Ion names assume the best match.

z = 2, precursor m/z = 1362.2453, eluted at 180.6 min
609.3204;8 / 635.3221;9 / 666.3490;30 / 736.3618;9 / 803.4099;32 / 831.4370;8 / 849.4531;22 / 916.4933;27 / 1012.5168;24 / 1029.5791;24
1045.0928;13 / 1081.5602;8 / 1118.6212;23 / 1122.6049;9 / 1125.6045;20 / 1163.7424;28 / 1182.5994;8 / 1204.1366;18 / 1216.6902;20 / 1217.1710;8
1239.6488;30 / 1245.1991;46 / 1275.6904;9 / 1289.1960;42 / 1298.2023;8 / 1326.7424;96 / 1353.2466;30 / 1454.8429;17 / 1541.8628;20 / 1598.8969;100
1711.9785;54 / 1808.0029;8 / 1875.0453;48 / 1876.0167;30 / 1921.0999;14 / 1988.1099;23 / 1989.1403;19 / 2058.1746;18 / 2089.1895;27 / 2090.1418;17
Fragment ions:
* 609.32 = y5
* 666.35 = y6 +G
* 803.41 = y7 +H
* 916.49 = y8 +L
* 1029.58 = y9 +I
* 1326.74 = y12 +PTV
* 1454.84 = y13 +K
* 1541.86 = y14 +S
* 1598.90 = y15 +G
* 1711.98 = y16 +L
* 1875.05 = y17 +Y
* 1988.11 = y18 +L
* 2089.19 = y19 +T
* 1045.09 = y19(2+)
* 1118.62 = y20(2+) +F
* 1216.69 = y22(2+) +PV
* 1245.20 = y23(2+) +G
* 635.32 = b6
* 736.36 = b7 +T
* 849.45 = b8 +L
* 1012.52 = b9 +Y
* 1125.60 = b10 +L
* 1808.00 = b17
* 1921.10 = b18 +L
* 2058.17 = b19 +H
* 1204.14 = b22(2+) +GYE
* 1239.65 = b23(2+) +A
* 1289.20 = b24(2+) +V
* 831.44 = b8-18
* 1353.25 = p-18(2+)
Ranking:
- AYGPVFTLYLGSKPTVILHGYEAVK (very strong, 99%)
Modified residues: none
Molecular formula: C131H199N29O34
Theoretical neutral mass: 2722.4734 Da
Precursor error: +1.0 ppm
Source protein: Cytochrome P450 2C29 (Cyp2c29, Q64458)
Protein positions: 60-84
Organism: Mus musculus
Observed mass: 2722.476 Da
Order taken from the database: A1-Y2, P4-V5, P14-V16, Y21-E22

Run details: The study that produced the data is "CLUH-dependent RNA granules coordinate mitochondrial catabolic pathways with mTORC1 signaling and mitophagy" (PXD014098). Source organism: Mus musculus. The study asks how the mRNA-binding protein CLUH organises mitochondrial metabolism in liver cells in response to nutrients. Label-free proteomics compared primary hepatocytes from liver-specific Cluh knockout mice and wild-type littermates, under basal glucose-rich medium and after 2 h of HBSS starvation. Sample details: material: primary hepatocytes; genotype: liver-specific Cluh knockout. Digestion of the proteins employed trypsin. Instrument: Q Exactive; fragmentation: HCD.